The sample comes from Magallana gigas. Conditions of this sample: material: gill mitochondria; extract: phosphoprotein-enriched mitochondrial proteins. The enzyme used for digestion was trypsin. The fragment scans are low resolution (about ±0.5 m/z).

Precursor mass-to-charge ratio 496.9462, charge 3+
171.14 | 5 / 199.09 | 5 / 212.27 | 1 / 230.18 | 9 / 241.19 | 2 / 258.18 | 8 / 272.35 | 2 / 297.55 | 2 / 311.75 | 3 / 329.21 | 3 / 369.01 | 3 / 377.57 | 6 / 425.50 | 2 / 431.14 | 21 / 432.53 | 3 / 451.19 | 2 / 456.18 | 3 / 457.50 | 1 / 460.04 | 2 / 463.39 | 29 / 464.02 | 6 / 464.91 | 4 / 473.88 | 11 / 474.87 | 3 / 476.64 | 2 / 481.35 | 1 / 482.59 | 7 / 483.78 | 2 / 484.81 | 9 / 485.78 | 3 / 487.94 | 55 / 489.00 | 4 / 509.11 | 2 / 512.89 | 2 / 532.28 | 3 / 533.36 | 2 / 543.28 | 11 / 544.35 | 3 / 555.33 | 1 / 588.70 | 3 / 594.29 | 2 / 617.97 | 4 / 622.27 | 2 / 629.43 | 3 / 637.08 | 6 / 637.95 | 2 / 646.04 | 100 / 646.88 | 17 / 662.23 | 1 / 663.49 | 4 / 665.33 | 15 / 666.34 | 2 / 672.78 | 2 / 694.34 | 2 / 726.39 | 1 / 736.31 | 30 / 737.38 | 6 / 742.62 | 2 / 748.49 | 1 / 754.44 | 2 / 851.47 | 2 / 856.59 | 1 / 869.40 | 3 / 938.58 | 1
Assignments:
* 543.28 = y5+
* 646.04 = y12++
* 431.14 = y12+++
* 463.39 = y13+++ +P
* 199.09 = b2+ +TP
* 736.31 = b7+
* 473.88 = b9++ +PL
* 171.14 = a2+
* 544.35 = y5+ iso1
* 737.38 = b7+ iso1
Hits:
1) TPPQKPSPLPMPAK	90%
Monoisotopic mass: 1487.8170 Da | Mass error: -0.2 ppm | Share of listed intensity explained: 48% | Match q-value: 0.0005 | Measured neutral mass: 1487.817 Da | Residues whose order the peaks leave open: P3-S7, P8-L9, P10-K14